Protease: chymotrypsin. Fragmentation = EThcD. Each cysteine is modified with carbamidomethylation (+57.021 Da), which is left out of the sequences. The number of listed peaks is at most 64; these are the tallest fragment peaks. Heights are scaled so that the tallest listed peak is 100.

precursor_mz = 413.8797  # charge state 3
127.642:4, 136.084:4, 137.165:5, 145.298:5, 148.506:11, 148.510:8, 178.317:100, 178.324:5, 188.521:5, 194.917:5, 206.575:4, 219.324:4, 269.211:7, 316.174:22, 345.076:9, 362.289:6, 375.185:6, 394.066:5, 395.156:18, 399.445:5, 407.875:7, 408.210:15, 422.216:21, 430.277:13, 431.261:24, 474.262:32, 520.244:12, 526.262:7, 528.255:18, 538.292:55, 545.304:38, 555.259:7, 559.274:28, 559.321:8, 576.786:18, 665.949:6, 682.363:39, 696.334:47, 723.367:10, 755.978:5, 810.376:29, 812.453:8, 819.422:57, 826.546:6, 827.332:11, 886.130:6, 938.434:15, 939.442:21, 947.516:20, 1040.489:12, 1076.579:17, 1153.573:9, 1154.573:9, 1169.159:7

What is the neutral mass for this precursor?
It is 1238.617 Da, since (m/z − 1.00728) × 3 gives that value.

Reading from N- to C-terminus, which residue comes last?
Y = tyrosine.

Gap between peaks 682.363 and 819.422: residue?
That is a gap of 137.059, so it matches histidine (H) (residue mass 137.059).

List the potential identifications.
ALTQNHHKQY, confident, 99%

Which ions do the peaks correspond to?
p-H2O 3+ 407.875
z3 422.216
c4 431.261
c8 2+ 474.262
z8 2+ 520.244
y8 2+ 528.255
c9 2+ 538.292
c5 545.304
z4 559.274
z9 2+ 576.786
c6 682.363
z5 696.334
z6 810.376
c7 819.422
z7 938.434
z7+H 939.442
c8 947.516
z8+H 1040.489
z9+H 1153.573
z9+H isotope 1154.573

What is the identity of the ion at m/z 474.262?
That peak, m/z 474.262, is c8 2+: the first 8 residues (ALTQNHHK), charge 2+.

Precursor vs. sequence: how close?
The expected m/z is 413.8791, making the error +1.3 ppm.

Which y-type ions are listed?
y8.

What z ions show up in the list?
z3, z4, z5, z6, z7, z8 and z9.